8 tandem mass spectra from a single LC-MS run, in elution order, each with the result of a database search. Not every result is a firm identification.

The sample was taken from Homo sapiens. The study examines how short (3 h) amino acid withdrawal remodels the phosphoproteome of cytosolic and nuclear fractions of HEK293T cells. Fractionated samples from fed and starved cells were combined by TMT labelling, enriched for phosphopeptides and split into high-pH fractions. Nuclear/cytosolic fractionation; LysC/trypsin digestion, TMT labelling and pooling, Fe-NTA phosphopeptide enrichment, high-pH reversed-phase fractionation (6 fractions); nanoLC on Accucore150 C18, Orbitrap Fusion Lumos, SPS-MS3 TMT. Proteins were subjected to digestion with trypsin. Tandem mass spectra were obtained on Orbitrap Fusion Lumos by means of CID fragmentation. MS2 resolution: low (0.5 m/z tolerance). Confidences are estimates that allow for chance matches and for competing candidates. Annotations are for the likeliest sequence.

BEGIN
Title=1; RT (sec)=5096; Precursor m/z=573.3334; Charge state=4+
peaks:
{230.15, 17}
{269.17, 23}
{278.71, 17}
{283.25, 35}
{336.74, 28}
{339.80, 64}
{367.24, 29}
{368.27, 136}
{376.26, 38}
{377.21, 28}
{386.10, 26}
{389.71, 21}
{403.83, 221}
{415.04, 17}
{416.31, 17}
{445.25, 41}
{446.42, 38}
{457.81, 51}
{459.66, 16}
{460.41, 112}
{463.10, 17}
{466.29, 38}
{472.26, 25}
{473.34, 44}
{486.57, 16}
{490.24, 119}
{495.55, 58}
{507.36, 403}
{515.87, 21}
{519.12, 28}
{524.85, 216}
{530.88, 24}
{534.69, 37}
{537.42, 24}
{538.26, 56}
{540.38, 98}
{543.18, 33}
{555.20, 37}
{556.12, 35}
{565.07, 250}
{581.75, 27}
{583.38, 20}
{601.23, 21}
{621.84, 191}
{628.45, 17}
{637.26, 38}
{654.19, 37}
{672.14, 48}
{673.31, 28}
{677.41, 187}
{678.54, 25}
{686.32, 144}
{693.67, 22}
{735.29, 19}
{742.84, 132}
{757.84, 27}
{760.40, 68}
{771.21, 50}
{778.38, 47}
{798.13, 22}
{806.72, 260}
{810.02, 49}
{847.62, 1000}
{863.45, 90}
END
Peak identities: {"376.26": "y1 +K[TMT6plex]", "543.18": "y2 +S[Phospho]", "672.14": "y3 +E", "771.21": "y4 +V", "621.84": "y6++ +NK[TMT6plex]", "686.32": "y7++ +E", "742.84": "y8++ +I", "806.72": "y10++ +GA", "863.45": "y11++ +L", "466.29": "b2 +[TMT6plex]-HV", "368.27": "b5++ +VLG", "403.83": "b6++ +A", "460.41": "b7++ +I", "524.85": "b8++ +E", "581.75": "b9++ +N", "760.40": "b10++ +K[TMT6plex]", "507.36": "b10+++", "810.02": "b11++ +V", "540.38": "b11+++", "445.25": "y2-H3PO4", "654.19": "y3-H2O", "637.26": "y7-H3PO4++", "677.41": "y7-H2O++", "757.84": "y10-H3PO4++", "565.07": "b3 or y5++"}
Peptide matches: {"[TMT6plex]-HVVLGAIENK[TMT6plex]VES[Phospho]K[TMT6plex]": "secure, 99%"}
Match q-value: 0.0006

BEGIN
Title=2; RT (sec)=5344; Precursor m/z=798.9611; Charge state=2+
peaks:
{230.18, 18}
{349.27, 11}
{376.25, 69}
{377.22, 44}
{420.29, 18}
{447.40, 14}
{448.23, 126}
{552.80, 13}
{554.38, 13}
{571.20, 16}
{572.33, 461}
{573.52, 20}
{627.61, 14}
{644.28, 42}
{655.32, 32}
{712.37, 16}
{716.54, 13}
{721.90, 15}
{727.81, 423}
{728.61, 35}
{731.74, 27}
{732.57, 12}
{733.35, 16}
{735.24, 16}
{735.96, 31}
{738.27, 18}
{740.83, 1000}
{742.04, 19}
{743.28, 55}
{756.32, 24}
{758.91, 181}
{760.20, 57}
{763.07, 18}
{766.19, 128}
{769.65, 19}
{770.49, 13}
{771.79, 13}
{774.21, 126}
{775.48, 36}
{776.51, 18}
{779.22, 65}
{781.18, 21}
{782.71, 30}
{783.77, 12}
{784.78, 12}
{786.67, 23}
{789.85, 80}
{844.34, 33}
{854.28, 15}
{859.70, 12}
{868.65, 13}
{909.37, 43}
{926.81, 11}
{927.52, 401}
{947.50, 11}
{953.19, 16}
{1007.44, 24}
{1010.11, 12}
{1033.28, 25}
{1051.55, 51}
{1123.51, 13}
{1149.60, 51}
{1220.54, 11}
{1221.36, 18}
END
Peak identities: {"376.25": "y1 +K[TMT6plex]", "572.33": "y3 +PV", "1149.60": "y8", "377.22": "b1 +[TMT6plex]-F", "448.23": "b2 +A", "644.28": "b4 +PV", "743.28": "b5 +V", "844.34": "b6 +T", "655.32": "y4-H3PO4", "756.32": "y5-H3PO4", "1051.55": "y8-H3PO4", "927.52": "b7-H3PO4", "1007.44": "b7-H2O", "789.85": "precursor-H2O++", "573.52": "y3 13C"}
Peptide matches: {"[TMT6plex]-FAPVVTT[Phospho]PVK[TMT6plex]": "secure, 98%"}
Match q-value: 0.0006

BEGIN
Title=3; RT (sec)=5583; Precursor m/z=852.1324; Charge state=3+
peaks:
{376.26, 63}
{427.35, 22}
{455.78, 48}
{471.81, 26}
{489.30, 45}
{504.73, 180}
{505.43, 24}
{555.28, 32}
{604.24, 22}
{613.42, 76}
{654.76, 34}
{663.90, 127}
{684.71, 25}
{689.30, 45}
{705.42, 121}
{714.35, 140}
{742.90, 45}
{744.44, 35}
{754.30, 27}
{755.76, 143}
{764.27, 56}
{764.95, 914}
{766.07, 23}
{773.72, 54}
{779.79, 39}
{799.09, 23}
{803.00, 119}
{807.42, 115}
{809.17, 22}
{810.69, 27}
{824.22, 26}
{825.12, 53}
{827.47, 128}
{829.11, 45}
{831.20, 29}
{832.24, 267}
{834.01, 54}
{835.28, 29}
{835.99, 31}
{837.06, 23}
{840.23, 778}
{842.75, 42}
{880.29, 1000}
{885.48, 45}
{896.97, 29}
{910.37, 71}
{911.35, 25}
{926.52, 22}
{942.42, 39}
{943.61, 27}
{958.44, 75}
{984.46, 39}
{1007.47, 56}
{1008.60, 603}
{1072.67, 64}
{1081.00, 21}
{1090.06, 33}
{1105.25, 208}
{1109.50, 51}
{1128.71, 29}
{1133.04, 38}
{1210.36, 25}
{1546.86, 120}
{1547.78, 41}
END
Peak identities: {"376.26": "y1 +K[TMT6plex]", "489.30": "y2 +I", "744.44": "y5 +PSA", "1008.60": "y7 +PS[Phospho]", "504.73": "y7++", "1109.50": "y8 +T", "505.43": "b3 +[TMT6plex]-TSS", "689.30": "b5 +LA", "885.48": "b7 +PV", "1546.86": "b14", "1090.06": "b20++", "455.78": "y7-H3PO4++", "663.90": "b12-H2O++", "714.35": "b13-H2O++", "764.95": "b14-H2O++", "1547.78": "b14 13C"}
Peptide matches: {"[TMT6plex]-TSSLAPVVGTTTTTPS[Phospho]PSAIK[TMT6plex]": "favoured, 80%", "[TMT6plex]-TSSLAPVVGTTTTTPSPS[Phospho]AIK[TMT6plex]": "outside chance, 15%"}
Same sequence; the site is what is uncertain.

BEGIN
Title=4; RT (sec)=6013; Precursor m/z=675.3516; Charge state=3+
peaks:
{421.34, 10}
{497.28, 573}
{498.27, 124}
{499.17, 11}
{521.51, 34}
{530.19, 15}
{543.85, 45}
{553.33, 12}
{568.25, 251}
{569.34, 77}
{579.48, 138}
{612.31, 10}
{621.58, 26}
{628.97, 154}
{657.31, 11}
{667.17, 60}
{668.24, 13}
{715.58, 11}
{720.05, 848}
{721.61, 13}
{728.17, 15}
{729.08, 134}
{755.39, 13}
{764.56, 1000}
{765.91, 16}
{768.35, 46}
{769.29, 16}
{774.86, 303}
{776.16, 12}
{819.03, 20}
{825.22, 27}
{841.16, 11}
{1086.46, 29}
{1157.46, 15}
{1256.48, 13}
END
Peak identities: {"497.28": "y5", "568.25": "y6 +A", "768.35": "y8 +TV", "1086.46": "b8", "1157.46": "b9 +A", "579.48": "b9++", "628.97": "b10++ +V", "729.08": "b12++ +TV", "764.56": "b13++ +A", "720.05": "b12-H2O++", "498.27": "y5 13C", "569.34": "y6 13C", "769.29": "y8 13C"}
Peptide matches: {"[TMT6plex]-SSGPTS[Phospho]LFAVTVAPPGAR": "outside chance, 30%", "[TMT6plex]-SS[Phospho]GPTSLFAVTVAPPGAR": "outside chance, 25%", "[TMT6plex]-S[Phospho]SGPTSLFAVTVAPPGAR": "outside chance, 15%", "[TMT6plex]-SSGPT[Phospho]SLFAVTVAPPGAR": "outside chance, 15%"}
Same sequence; the site is what is uncertain.

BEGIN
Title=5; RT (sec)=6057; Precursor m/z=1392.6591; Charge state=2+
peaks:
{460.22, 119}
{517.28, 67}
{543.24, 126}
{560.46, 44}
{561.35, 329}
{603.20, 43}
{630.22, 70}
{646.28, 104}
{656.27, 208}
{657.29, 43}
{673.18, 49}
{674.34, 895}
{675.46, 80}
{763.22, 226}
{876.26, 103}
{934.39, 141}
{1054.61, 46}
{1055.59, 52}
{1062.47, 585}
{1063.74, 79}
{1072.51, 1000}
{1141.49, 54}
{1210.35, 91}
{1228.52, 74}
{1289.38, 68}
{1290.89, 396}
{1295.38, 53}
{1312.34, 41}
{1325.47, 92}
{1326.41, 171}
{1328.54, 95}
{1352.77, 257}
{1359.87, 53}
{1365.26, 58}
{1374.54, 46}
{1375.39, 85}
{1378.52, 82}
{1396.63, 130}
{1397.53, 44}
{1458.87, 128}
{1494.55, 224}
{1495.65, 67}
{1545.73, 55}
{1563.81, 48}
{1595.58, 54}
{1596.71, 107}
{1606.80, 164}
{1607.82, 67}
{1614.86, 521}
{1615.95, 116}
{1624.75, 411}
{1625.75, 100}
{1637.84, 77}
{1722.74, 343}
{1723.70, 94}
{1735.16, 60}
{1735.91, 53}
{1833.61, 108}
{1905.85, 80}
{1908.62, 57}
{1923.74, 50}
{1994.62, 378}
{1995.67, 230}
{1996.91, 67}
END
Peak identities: {"603.20": "y6", "763.22": "y7 +C[Carbamidomethyl]", "876.26": "y8 +I", "1072.51": "y10 +PV", "1326.41": "y12 +SS[Phospho]", "1494.55": "y14 +PA", "1722.74": "y16 +PM", "460.22": "b2 +[TMT6plex]-VM", "561.35": "b3 +T", "674.34": "b4 +I", "934.39": "b6 +PY", "1062.47": "b7 +Q", "1290.89": "b9 +PM", "1458.87": "b11 +PA", "1545.73": "b12 +S", "1908.62": "b15 +S[Phospho]PV", "1054.61": "y10-H2O", "1228.52": "y12-H3PO4", "1396.63": "y14-H3PO4", "1624.75": "y16-H3PO4", "1833.61": "y17-NH3", "1063.74": "y20-H3PO4++", "543.24": "b3-H2O", "656.27": "b4-H2O", "1614.86": "b13-H3PO4", "1923.74": "b16-H3PO4", "646.28": "a4", "1359.87": "a10", "657.29": "b4-H2O 13C", "675.46": "b4 13C", "1495.65": "y14 13C", "1615.95": "b13-H3PO4 13C", "1723.70": "y16 13C"}
Peptide matches: {"[TMT6plex]-VMTIPYQPMPASS[Phospho]PVIC[Carbamidomethyl]AGGQDR": "secure, 98%"}

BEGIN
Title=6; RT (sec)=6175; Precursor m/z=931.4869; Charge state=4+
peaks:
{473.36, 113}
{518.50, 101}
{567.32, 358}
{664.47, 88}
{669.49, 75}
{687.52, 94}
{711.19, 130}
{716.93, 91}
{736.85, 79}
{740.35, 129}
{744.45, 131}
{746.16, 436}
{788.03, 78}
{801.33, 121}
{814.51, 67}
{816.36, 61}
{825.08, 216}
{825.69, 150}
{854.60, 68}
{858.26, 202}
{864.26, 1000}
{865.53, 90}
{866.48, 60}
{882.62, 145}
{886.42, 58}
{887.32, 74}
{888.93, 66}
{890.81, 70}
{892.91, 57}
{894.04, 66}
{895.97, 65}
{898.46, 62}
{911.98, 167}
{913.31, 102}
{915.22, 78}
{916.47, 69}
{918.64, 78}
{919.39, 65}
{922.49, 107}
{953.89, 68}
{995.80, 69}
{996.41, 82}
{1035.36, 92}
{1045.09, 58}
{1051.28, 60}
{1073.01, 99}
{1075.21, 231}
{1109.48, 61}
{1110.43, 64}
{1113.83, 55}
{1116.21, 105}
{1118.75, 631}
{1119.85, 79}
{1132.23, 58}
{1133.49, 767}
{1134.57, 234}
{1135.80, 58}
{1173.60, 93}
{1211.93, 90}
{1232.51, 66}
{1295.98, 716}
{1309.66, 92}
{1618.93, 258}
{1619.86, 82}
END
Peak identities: {"473.36": "y2 +PK[TMT6plex]", "865.53": "y5 +PQS[Phospho]", "922.49": "y6 +G", "1133.49": "y8 +PN", "567.32": "y8++", "1232.51": "y9 +V", "744.45": "y12++ +PSA", "788.03": "y13++ +S", "669.49": "b10++", "911.98": "b15++", "996.41": "b17++ +PA", "1075.21": "b19++ +SA", "1118.75": "b20++ +S", "1295.98": "b24++", "518.50": "y8-H3PO4++", "866.48": "y5 13C", "1134.57": "y8 13C"}
Peptide matches: {"[TMT6plex]-LMSLLTSPHQPPPPPPASASPSAVPNGPQS[Phospho]PK[TMT6plex]": "probable, 90%"}
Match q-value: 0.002

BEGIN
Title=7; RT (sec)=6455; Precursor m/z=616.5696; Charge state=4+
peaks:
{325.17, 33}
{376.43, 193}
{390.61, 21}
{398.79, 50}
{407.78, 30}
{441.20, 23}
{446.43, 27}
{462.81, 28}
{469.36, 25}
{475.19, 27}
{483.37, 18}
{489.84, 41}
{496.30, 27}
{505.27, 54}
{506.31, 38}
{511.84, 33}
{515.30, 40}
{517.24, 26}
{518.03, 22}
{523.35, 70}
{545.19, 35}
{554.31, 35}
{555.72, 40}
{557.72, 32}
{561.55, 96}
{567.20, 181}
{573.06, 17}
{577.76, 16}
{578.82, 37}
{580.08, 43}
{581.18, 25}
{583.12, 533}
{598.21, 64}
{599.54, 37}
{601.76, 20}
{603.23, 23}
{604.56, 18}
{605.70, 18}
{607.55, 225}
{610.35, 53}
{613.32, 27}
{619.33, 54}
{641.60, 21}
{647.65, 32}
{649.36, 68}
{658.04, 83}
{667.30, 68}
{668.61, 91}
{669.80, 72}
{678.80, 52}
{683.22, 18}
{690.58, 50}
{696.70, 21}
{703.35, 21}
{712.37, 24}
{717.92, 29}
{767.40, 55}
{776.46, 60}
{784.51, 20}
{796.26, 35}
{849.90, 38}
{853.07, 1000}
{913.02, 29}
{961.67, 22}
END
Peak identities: {"376.43": "y1 +K[TMT6plex]", "523.35": "y2 +F", "610.35": "y3 +S", "667.30": "y4 +G", "515.30": "b3 +[TMT6plex]-LGD", "668.61": "b10++", "649.36": "y4-H2O", "619.33": "b10-H3PO4++", "712.37": "b12-H3PO4++", "776.46": "b13-H3PO4++"}
Peptide matches: {"[TMT6plex]-LGDVS[Phospho]PTQIDVSQFGSFK[TMT6plex]": "probable, 85%"}
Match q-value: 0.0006

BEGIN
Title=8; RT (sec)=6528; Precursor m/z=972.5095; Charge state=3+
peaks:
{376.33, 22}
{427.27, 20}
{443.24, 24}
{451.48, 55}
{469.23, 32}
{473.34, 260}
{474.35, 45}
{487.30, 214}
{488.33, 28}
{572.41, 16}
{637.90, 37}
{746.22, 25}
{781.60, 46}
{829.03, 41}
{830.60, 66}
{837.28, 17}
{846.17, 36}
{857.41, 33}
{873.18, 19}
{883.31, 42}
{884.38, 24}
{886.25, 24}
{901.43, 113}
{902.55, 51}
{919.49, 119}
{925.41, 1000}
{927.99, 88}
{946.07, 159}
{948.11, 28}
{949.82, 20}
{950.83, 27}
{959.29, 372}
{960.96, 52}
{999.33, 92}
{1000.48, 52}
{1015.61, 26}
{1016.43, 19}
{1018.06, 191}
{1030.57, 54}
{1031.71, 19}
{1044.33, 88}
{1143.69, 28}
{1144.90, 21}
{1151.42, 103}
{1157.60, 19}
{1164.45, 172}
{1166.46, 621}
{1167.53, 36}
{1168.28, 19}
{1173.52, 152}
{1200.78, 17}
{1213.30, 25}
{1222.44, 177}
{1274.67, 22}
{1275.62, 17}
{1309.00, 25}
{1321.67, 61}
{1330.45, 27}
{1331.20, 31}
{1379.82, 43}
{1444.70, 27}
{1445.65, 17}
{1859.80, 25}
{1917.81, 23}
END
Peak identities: {"376.33": "y1 +K[TMT6plex]", "473.34": "y2 +P", "830.60": "y3 +K[TMT6plex]", "1030.57": "y5 +EA", "1143.69": "y6 +L", "1274.67": "y7 +M", "637.90": "y7++", "781.60": "y10++ +ASE", "846.17": "y11++ +E", "959.29": "y13++ +PE", "1015.61": "y14++ +I", "1044.33": "y15++ +G", "1166.46": "y17++ +PF", "886.25": "b6", "999.33": "b7 +I", "1222.44": "b18++", "487.30": "b3-H3PO4", "1173.52": "b18-H3PO4++", "901.43": "y4 or b7-H3PO4", "474.35": "y2 13C", "488.33": "b3-H3PO4 13C", "1000.48": "b7 13C", "1031.71": "y5 13C", "1275.62": "y7 13C"}
Peptide matches: {"[TMT6plex]-STS[Phospho]PFGIPEEASEMLEAK[TMT6plex]PK[TMT6plex]": "probable, 90%"}